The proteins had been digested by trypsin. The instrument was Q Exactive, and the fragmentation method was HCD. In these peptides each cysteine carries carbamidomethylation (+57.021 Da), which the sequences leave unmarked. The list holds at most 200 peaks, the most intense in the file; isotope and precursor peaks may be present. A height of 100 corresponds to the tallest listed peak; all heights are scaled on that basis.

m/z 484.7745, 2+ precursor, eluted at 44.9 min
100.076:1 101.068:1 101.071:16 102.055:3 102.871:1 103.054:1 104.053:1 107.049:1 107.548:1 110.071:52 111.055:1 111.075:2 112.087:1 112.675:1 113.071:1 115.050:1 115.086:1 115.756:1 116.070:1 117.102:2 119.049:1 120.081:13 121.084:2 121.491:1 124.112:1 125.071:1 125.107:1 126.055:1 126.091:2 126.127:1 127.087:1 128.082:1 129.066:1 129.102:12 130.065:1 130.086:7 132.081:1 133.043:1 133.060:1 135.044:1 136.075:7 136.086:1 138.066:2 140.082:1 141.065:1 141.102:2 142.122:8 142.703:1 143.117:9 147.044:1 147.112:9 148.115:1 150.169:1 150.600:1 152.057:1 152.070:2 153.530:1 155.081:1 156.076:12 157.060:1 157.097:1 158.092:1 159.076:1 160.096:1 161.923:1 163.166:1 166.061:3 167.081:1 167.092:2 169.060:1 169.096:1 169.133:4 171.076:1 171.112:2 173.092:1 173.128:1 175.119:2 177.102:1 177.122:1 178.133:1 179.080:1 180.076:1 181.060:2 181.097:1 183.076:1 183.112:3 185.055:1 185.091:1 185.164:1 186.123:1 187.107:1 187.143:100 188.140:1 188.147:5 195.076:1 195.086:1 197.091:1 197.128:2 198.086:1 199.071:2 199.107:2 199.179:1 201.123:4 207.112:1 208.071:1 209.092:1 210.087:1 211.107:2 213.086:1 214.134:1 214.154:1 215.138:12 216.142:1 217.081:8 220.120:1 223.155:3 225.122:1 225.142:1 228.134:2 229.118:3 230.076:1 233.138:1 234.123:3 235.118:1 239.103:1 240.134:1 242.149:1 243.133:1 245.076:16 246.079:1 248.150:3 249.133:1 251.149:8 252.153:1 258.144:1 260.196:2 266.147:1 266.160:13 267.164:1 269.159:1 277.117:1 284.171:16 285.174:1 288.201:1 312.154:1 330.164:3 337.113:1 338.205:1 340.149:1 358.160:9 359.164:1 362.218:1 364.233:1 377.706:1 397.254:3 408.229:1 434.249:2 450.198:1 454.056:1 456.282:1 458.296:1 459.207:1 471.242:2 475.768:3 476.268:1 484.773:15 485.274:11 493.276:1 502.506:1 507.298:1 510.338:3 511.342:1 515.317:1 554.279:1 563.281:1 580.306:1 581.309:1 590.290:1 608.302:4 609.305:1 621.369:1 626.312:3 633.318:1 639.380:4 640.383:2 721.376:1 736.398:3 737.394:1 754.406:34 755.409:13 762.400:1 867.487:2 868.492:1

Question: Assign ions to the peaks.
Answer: 147.112 (y1 +K) | 284.171 (y2 +H) | 397.254 (y3 +L) | 510.338 (y4 +L) | 639.380 (y5 +E) | 754.406 (y6 +D) | 377.706 (y6^2) | 867.487 (y7 +L) | 434.249 (y7^2) | 215.138 (b2 +TL) | 330.164 (b3 +D) | 459.207 (b4 +E) | 129.102 (y1-H2O) | 130.086 (y1-NH3) | 266.160 (y2-H2O) | 621.369 (y5-H2O) | 736.398 (y6-H2O) | 197.128 (b2-H2O) | 312.154 (b3-H2O) | 554.279 (b5-H2O) | 187.143 (a2) | 475.768 (precursor-H2O^2) | 484.773 (precursor^2) | 201.123 (internal LD-CO) | 217.081 (internal DE-CO) | 223.155 (internal LH-CO) | 225.122 (internal EL-H2O) | 229.118 (internal LD) | 243.133 (internal EL) | 245.076 (internal DE) | 251.149 (internal LH) | 340.149 (internal LDE-H2O) | 358.160 (internal LDE) | 364.233 (internal LLH) | 471.242 (internal LDEL) | 493.276 (internal ELLH) | 102.055 (imm. E) | 110.071 (imm. H) | 111.075 (imm. H iso1) | 148.115 (y1 iso1) | 188.147 (a2 iso1) | 216.142 (b2 iso1) | 246.079 (internal DE iso1) | 252.153 (internal LH iso1) | 267.164 (y2-H2O iso1) | 285.174 (y2 iso1) | 359.164 (internal LDE iso1) | 476.268 (precursor-H2O^2 iso1) | 485.274 (precursor^2 iso1) | 511.342 (y4 iso1) | 640.383 (y5 iso1) | 755.409 (y6 iso1) | 868.492 (y7 iso1)

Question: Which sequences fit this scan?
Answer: TLDELLHK [secure]

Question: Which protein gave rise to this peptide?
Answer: Bm10339 (Bm10339, A0A0J9XX87), residues 165 to 172 (not unique: other genes encoding it, 1).

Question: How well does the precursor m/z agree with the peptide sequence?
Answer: Computed m/z 484.7742, giving +0.6 ppm error.